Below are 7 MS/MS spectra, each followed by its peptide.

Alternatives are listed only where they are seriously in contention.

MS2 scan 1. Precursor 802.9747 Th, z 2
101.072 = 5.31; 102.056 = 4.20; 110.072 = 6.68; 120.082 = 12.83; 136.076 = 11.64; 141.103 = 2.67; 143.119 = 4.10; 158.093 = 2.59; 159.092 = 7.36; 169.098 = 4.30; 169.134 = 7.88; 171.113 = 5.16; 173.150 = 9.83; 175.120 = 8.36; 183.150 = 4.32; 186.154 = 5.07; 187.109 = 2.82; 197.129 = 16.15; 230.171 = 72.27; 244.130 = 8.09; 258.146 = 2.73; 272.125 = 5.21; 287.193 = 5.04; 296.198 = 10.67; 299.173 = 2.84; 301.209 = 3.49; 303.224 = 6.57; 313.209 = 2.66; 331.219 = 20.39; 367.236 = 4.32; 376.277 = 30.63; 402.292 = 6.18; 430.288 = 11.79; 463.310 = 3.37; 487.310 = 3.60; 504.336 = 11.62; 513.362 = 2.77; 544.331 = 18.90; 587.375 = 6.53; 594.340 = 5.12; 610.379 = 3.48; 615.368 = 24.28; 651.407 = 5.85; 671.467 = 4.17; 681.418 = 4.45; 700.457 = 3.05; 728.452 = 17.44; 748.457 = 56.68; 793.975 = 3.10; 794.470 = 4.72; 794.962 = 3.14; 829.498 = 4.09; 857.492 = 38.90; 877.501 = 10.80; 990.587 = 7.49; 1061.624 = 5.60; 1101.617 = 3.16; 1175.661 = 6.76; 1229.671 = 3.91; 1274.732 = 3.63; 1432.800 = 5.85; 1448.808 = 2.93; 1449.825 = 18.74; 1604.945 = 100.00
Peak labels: 376.277 y1, 504.336 y2, 651.407 y3, 748.457 y4, 877.501 y5, 990.587 y6, 1061.624 y7, 1175.661 y8, 1274.732 y9, 331.219 b1, 430.288 b2, 544.331 b3, 615.368 b4, 728.452 b5, 857.492 b6, 1101.617 b8, 1229.671 b9, 487.310 y2-17, 303.224 a1, 402.292 a2, 587.375 a4, 700.457 a5, 829.498 a6, 793.975 precursor-18^2+, 794.470 precursor-17^2+, 1604.945 precursor, 299.173 internal-NAL, 101.072 imm(Q), 102.056 imm(E), 120.082 imm(F), 230.171 whole tag
ID: (tmt)-TVNALEPFQK(tmt)
Confidence in the match: 0.99
Other contenders: none
Intensity explained: 72%; Protein match: ABC-type transporter, ATPase component: PAAT family (H16_A0475, Q0KEE6)

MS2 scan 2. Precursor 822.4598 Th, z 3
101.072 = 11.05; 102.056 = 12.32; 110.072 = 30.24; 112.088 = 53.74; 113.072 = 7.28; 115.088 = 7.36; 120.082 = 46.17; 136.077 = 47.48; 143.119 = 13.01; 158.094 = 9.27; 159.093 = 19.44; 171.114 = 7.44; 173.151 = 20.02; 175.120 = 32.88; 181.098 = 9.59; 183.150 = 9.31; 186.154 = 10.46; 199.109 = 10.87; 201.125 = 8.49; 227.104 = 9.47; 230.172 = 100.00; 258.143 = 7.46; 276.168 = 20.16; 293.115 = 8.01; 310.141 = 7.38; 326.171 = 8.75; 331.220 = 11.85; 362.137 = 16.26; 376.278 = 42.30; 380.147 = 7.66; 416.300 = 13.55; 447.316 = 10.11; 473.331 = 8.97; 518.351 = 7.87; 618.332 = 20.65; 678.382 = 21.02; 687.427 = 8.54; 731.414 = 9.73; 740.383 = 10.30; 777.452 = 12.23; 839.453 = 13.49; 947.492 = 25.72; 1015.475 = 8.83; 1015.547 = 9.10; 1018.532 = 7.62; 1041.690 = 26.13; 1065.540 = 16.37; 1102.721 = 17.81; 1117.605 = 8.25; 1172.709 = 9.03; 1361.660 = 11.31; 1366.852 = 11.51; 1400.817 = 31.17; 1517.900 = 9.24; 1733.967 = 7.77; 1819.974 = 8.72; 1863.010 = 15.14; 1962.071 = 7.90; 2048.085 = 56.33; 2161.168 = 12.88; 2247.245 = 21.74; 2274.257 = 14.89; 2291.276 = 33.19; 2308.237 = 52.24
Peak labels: 175.120 y1, 276.168 y2, 1065.540 y8, 1172.709 b7, 1400.817 b9, 1733.967 b11, 1863.010 b12, 1962.071 b13, 158.094 y1-17, 102.056 imm(E), 112.088 imm(R-17), 120.082 imm(F), 159.093 imm(W), 230.172 whole tag
ID: (tmt)-AGETIK(tmt)NIDWFEVVETR
Confidence in the match: 0.90
Other contenders: none
Intensity explained: 33%; Protein match: Dodecin domain-containing protein (H16_B0177, Q0K4U6)

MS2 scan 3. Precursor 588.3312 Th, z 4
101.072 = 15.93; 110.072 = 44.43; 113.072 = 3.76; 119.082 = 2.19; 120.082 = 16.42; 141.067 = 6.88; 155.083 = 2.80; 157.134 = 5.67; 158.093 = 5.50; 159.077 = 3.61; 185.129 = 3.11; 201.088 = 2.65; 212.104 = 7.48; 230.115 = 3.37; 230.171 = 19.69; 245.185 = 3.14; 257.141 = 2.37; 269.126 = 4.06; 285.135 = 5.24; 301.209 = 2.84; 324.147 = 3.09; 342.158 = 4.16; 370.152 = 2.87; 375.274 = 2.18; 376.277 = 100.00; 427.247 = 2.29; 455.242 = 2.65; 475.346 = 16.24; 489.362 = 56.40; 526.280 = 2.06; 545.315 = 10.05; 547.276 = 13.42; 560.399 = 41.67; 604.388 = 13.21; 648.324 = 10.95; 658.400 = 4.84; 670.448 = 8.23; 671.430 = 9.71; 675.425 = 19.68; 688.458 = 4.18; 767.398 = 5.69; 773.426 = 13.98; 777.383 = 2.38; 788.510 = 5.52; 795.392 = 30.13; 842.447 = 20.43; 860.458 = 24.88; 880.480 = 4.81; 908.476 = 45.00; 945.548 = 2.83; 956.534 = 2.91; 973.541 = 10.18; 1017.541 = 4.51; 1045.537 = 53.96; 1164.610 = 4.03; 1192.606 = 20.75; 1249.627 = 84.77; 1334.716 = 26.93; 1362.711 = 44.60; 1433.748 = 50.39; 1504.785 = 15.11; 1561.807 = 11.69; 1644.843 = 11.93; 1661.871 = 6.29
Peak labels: 376.277 y1, 489.362 y2, 245.185 y2^2+, 560.399 y3, 688.458 y4, 301.209 b1, 547.276 b3, 648.324 b4, 795.392 b5, 908.476 b6, 1045.537 b7, 1192.606 b8, 1249.627 b9, 1362.711 b10, 1433.748 b11, 1504.785 b12, 1561.807 b13, 670.448 y4-18, 671.430 y4-17, 777.383 b5-18, 1644.843 b14-18, 767.398 a5, 880.480 a6, 1017.541 a7, 1164.610 a8, 1334.716 a10, 141.067 internal-GT-18, 157.134 internal-IA-28, 159.077 internal-GT, 185.129 internal-IA, 212.104 internal-TQ-18, 230.115 internal-TQ, 257.141 internal-HF-28, 285.135 internal-HF, 342.158 internal-HFG, 455.242 internal-IHFG, 101.072 imm(Q), 110.072 imm(H), 120.082 imm(F), 230.171 whole tag
ID: (tmt)-AMDTFIHFGIAAGTQALK(tmt)
Confidence in the match: 0.99
Other contenders: none
Intensity explained: 81%; Protein match: 3-oxoacyl-[acyl-carrier-protein] synthase 2 (fabF, Q0K8M3)

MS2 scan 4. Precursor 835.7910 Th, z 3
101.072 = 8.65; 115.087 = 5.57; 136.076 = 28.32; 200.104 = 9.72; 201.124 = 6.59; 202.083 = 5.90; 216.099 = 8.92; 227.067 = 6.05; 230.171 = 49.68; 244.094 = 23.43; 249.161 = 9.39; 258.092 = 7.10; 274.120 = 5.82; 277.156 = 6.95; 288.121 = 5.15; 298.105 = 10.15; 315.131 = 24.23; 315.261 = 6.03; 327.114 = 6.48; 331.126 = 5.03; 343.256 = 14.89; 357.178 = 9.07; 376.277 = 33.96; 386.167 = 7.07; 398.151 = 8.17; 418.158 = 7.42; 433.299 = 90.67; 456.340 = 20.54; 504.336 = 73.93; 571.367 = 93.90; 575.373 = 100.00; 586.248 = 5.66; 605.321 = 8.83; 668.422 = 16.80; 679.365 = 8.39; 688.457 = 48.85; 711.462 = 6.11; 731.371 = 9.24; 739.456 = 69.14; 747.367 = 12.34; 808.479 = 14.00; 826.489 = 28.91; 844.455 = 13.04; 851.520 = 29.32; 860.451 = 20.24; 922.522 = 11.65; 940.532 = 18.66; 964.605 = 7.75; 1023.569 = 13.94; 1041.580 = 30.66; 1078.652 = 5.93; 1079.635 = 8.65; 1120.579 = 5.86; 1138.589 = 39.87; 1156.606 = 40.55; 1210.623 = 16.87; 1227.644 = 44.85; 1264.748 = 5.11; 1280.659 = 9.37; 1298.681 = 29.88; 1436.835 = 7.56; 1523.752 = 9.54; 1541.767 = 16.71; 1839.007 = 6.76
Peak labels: 376.277 y1, 433.299 y2, 504.336 y3, 575.373 y4, 688.457 y5, 851.520 y6, 964.605 y7, 1079.635 y8, 343.256 b1, 456.340 b2, 571.367 b3, 668.422 b4, 739.456 b5, 826.489 b6, 940.532 b7, 1041.580 b8, 1156.606 b9, 1227.644 b10, 1298.681 b11, 1541.767 b13, 808.479 b6-18, 922.522 b7-18, 1023.569 b8-18, 1138.589 b9-18, 1210.623 b10-17, 1523.752 b13-18, 315.261 a1, 711.462 a5, 200.104 internal-AQ, 202.083 internal-SN, 216.099 internal-NT, 244.094 internal-QD, 249.161 internal-LY-28, 277.156 internal-LY, 288.121 internal-TDA, 315.131 internal-AQD, 331.126 internal-NTD, 357.178 internal-QDL, 386.167 internal-DAAQ, 418.158 internal-SNTD, 586.248 internal-PASNTD, 101.072 imm(Q), 136.076 imm(Y), 230.171 whole tag
ID: (tmt)-LIDPASNTDAAQDLYIAAGK(tmt)
Confidence in the match: 0.99
Other contenders: none
Intensity explained: 87%

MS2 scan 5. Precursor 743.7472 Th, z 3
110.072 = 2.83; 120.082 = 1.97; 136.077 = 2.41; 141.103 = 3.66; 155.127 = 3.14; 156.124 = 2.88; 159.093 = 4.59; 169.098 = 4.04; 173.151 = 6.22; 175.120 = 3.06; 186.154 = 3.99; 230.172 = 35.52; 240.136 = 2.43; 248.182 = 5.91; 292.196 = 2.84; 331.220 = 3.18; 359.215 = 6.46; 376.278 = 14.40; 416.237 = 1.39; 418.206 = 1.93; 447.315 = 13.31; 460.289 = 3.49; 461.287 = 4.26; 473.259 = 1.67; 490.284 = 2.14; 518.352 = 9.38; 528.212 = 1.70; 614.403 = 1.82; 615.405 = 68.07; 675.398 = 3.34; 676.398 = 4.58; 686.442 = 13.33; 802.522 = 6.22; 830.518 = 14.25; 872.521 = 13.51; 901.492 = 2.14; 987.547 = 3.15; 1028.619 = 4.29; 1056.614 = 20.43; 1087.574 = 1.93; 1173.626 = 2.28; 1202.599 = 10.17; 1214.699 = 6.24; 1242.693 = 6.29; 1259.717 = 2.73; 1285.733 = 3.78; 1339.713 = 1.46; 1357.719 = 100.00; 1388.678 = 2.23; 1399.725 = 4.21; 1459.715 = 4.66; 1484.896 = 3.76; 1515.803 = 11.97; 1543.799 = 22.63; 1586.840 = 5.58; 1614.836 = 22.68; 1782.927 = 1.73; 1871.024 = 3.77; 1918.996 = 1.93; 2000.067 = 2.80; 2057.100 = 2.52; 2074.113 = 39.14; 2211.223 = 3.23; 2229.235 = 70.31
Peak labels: 376.278 y1, 447.315 y2, 518.352 y3, 615.405 y4, 686.442 y5, 872.521 y6, 987.547 y7, 1173.626 y8, 1399.725 y10, 1871.024 y13, 359.215 b1, 416.237 b2, 473.259 b3, 830.518 b4, 1056.614 b6, 1242.693 b7, 1357.719 b8, 1543.799 b9, 1614.836 b10, 1782.927 b12, 1339.713 b8-18, 331.220 a1, 802.522 a4, 1028.619 a6, 1214.699 a7, 1515.803 a9, 1586.840 a10, 2229.235 precursor, 141.103 internal-AP-28, 169.098 internal-AP, 240.136 internal-APA, 528.212 internal-PEWD, 159.093 imm(W), 230.172 whole tag
ID: (tmt)-EGGK(tmt)PEWDWAPAAK(tmt)
Confidence in the match: 0.99
Other contenders: none
Intensity explained: 79%; Protein match: Polyribonucleotide nucleotidyltransferase (pnp, Q0KCT4)

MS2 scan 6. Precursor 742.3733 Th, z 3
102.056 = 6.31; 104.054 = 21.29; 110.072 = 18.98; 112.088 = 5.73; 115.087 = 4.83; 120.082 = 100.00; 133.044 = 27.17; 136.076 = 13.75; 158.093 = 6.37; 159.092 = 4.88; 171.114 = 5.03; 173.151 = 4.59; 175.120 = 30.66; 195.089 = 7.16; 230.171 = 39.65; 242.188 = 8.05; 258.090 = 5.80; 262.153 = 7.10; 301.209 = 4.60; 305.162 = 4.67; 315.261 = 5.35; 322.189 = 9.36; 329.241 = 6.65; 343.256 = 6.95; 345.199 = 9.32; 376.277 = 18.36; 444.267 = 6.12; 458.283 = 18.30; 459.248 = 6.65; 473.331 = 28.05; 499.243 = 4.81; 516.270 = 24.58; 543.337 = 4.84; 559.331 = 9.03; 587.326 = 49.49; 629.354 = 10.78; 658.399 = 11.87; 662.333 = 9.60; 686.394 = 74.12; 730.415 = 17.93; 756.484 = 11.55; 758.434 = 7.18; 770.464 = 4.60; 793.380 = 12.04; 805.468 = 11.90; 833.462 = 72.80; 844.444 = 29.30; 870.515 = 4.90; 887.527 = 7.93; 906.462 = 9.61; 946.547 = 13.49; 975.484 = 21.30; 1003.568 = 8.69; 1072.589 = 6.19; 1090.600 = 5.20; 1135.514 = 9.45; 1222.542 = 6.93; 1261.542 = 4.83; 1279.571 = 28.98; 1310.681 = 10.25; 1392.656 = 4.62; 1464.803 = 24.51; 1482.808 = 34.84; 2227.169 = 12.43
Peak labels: 175.120 y1, 322.189 y2, 459.248 y3, 516.270 y4, 629.354 y5, 844.444 y7, 975.484 y8, 1135.514 y9, 1222.542 y10, 1279.571 y11, 1392.656 y12, 343.256 b1, 458.283 b2, 587.326 b3, 686.394 b4, 833.462 b5, 946.547 b6, 1003.568 b7, 1090.600 b8, 158.093 y1-17, 305.162 y2-17, 499.243 y4-17, 1072.589 b8-18, 315.261 a1, 559.331 a3, 658.399 a4, 805.468 a5, 171.114 internal-IG, 195.089 internal-GH, 102.056 imm(E), 104.054 imm(M), 110.072 imm(H), 112.088 imm(R-17), 120.082 imm(F), 133.044 imm(C(cam)), 230.171 whole tag
ID: (tmt)-IDEVFIGSC(cam)MTNIGHFR
Confidence in the match: 0.99
Other contenders: none
Intensity explained: 71%; Protein match: Aconitate hydratase B (acnB, Q0K3Q9)

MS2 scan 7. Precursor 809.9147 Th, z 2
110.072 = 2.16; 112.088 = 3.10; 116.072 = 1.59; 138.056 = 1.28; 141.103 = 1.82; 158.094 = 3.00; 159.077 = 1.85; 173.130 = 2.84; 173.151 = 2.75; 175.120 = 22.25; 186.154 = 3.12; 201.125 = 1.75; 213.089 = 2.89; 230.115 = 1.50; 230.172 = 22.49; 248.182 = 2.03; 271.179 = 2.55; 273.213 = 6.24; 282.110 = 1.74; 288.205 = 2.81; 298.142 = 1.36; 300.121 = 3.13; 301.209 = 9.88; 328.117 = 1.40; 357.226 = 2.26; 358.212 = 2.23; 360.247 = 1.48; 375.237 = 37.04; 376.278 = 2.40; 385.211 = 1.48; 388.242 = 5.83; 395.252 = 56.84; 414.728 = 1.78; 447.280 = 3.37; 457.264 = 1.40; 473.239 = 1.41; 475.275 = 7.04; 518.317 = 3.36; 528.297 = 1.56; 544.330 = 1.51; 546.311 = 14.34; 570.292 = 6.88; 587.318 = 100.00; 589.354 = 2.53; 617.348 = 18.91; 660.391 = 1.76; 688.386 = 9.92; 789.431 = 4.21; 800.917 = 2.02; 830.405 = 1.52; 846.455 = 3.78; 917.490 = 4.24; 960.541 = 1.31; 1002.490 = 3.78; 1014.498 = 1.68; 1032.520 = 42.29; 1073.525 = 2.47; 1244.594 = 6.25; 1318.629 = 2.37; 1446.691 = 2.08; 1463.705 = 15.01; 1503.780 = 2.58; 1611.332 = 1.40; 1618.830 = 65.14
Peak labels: 175.120 y1, 288.205 y2, 375.237 y3, 587.318 y5, 830.405 y8, 1002.490 y10, 1073.525 y11, 1318.629 y14, 301.209 b1, 388.242 b2, 475.275 b3, 546.311 b4, 617.348 b5, 688.386 b6, 789.431 b7, 846.455 b8, 917.490 b9, 1032.520 b10, 1244.594 b12, 158.094 y1-17, 271.179 y2-17, 357.226 y3-18, 358.212 y3-17, 473.239 y4-17, 570.292 y5-17, 457.264 b3-18, 528.297 b4-18, 273.213 a1, 360.247 a2, 447.280 a3, 518.317 a4, 589.354 a5, 660.391 a6, 800.917 precursor-18^2+, 1618.830 precursor, 159.077 internal-SA, 173.130 internal-SL-28, 201.125 internal-SL, 213.089 internal-DP, 230.115 internal-SAA, 282.110 internal-PDS-18, 300.121 internal-PDS, 328.117 internal-DPD, 112.088 imm(R-17), 230.172 whole tag
ID: (tmt)-ASSAAATGADPDSLR
Confidence in the match: 0.99
Other contenders: none
Intensity explained: 81%

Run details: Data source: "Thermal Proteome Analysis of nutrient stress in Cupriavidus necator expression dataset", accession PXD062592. The sample was prepared from Cupriavidus necator H16. The study examines how Cupriavidus necator H16 responds to nitrogen limitation, which induces PHA bioplastic production. Cells were grown 48 h in minimal gluconate medium with full or limited ammonium. They were compared by expression proteomics and by TMT-labelled thermal proteome profiling of intact cells across a heat gradient. Proteolysis: trypsin. The experiment used Q Exactive as its mass spectrometer. Fragments with a clear isotope pattern were recalculated as singly charged ions.